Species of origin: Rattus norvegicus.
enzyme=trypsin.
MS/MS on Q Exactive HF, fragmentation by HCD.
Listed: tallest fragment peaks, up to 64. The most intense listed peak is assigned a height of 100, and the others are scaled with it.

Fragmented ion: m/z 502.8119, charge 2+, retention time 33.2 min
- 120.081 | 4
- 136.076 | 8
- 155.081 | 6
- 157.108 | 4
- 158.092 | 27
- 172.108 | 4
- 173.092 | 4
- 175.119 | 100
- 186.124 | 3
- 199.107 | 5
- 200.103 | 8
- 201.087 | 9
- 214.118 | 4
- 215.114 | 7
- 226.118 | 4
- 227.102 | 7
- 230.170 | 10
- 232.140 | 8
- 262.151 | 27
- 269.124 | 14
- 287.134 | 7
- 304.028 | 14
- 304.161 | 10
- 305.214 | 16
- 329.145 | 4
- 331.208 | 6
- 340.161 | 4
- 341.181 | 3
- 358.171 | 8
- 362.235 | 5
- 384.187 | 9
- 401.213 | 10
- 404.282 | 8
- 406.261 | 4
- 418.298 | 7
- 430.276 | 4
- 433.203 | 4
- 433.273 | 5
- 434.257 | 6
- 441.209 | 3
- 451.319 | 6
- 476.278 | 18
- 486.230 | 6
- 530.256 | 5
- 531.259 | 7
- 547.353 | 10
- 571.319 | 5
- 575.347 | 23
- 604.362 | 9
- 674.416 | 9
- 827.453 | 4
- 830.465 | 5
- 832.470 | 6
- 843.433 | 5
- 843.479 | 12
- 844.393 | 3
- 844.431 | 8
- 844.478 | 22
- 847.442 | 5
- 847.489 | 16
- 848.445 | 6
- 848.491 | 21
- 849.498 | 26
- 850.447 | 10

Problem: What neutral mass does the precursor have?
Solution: Evaluating 2 × (m/z − 1.00728) gives 1003.609 Da.

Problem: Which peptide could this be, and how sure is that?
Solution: (tmtpro)-GNVVVGR, 99%

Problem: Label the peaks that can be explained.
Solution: 157.108 = y1-18 | 158.092 = y1-17 | 175.119 = y1 | 215.114 = y2-17 | 232.140 = y2 | 305.214 = tag ion | 331.208 = y3 | 362.235 = b1 | 430.276 = y4 | 476.278 = b2 | 547.353 = a3 | 575.347 = b3 | 674.416 = b4

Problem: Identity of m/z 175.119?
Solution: m/z 175.119 is y1: the last residue (R), charge 1+.

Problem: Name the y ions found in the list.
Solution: y1, y2, y3 and y4.

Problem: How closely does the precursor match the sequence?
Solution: Error in ppm: -0.7 (calculated m/z 502.8122).

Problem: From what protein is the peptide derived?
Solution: NADPH:adrenodoxin oxidoreductase, mitochondrial (Fdxr, P56522), residues 112 to 118.